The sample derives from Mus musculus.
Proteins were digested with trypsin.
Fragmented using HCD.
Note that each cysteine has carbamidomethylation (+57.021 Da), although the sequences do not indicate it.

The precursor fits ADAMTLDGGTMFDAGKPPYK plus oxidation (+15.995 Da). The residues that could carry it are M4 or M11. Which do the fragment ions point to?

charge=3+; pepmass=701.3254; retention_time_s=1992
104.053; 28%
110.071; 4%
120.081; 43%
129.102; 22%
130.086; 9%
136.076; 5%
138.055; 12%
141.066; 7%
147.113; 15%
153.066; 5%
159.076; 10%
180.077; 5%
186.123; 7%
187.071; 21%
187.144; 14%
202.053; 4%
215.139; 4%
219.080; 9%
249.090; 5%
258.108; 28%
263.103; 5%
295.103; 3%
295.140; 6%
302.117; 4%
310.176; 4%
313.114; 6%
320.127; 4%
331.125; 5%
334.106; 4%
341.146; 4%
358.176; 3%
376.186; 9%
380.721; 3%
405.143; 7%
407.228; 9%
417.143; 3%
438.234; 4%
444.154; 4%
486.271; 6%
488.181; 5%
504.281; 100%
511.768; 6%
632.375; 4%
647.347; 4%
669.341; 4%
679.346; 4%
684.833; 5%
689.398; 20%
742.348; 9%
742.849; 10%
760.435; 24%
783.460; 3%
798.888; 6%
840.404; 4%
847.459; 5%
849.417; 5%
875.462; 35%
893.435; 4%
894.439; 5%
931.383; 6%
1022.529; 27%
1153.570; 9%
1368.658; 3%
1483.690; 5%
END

The ions b4 at 405.143, y14++ at 742.348 and y10 at 1153.570 fit M4 and not M11. The modification resides on M4; written in full, ADAM(ox)TLDGGTMFDAGKPPYK.

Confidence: 0.99
Peak annotations: immonium M = 104.05; immonium F = 120.08; y1-H2O = 129.10; y1-NH3 = 130.09; immonium Y = 136.08; y1 = 147.11; a2 = 159.08; int(GK) = 186.12; b2 = 187.07; int(TL-CO) = 187.14; int(TL) = 215.14; int(AM(ox)) = 219.08; int(M(ox)T) = 249.09; b3 = 258.11; int(FD) = 263.10; int(AM(ox)T-H2O) = 302.12; y2 = 310.18; int(AM(ox)T) = 320.13; int(DGGT) = 331.13; int(DAM(ox)) = 334.11; b4-CH4SO = 341.15; int(PPY) = 358.18; y7++ = 380.72; b4 = 405.14; y3 = 407.23; y8++ = 438.23; y4-H2O = 486.27; b5-H2O = 488.18; y4 = 504.28; y9++ = 511.77; y5 = 632.38; y13++ = 684.83; y6 = 689.40; y14++ = 742.35; y14++ 13C = 742.85; y7 = 760.44; y15++ = 798.89; y16-H2O++ = 840.40; y16++ = 849.42; y8 = 875.46; b10-H2O = 931.38; y9 = 1022.53; y10 = 1153.57; y13 = 1368.66; y14 = 1483.69